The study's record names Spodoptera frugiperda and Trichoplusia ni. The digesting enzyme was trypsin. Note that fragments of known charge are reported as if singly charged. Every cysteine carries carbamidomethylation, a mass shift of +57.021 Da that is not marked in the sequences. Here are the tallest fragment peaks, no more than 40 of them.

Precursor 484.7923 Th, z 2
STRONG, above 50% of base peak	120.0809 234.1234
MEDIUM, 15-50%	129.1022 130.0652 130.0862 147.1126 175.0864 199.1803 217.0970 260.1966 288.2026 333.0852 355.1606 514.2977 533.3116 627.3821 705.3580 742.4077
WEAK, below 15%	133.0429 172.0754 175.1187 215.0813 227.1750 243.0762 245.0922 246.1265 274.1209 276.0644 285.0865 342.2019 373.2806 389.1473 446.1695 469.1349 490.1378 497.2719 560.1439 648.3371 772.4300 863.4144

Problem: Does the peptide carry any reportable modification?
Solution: Modifications to report: none.

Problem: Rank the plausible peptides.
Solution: LIDLPEIR
Certainty: confident

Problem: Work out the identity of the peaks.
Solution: 199.1803 [a2], 742.4077 [y6], 627.3821 [y5], 514.2977 [y4], 288.2026 [y2], 175.1187 [y1], 227.1750 [b2], 342.2019 [b3], 497.2719 [y4-NH3]

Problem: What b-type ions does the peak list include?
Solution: b2 and b3.